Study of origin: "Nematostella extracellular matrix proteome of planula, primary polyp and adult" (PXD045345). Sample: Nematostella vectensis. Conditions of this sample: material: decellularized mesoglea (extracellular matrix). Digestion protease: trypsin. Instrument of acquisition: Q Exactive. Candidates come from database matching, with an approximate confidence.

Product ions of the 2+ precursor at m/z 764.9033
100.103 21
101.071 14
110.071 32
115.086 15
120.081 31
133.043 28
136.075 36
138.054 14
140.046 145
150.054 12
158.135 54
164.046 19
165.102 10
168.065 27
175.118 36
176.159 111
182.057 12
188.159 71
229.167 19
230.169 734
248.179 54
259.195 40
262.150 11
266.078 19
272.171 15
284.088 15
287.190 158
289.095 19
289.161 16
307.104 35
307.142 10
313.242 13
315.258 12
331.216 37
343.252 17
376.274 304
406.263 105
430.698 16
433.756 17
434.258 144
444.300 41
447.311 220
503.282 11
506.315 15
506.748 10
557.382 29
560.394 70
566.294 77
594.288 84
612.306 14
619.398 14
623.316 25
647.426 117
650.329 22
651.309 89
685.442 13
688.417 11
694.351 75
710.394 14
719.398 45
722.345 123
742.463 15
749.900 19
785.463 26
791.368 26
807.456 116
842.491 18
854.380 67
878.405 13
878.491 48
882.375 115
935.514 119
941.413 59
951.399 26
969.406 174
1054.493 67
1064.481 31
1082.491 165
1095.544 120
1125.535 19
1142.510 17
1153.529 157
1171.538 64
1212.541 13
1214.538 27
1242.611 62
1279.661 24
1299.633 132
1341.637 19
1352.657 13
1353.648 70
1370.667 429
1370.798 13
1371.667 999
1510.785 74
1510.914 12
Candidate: (tmt)-GFC(cam)GAC(cam)SLAK(tmt)
ID confidence: confident
Molecular formula: C60[13C]8H111N15[15N]2O18S2
Theoretical neutral mass: 1527.7944 Da
Backbone bonds with an ion: 9 of 9
Protein's organism: Nematostella vectensis
Precursor neutral mass: 1527.792 Da
Peak labels: 120.081 = immonium F; 133.043 = immonium C(cam); 230.169 = cleaved tag; 259.195 = a1; 287.190 = b1; 289.095 = int(C(cam)GA); 376.274 = y1; 406.263 = a2; 434.258 = b2; 447.311 = y2; 560.394 = y3; 566.294 = a3; 594.288 = b3; 623.316 = a4; 647.426 = y4; 651.309 = b4; 694.351 = a5; 722.345 = b5; 807.456 = y5; 854.380 = a6; 878.491 = y6; 882.375 = b6; 935.514 = y7; 941.413 = a7; 951.399 = b7-H2O; 969.406 = b7; 1054.493 = a8; 1064.481 = b8-H2O; 1082.491 = b8; 1095.544 = y8; 1125.535 = a9; 1153.529 = b9; 1242.611 = y9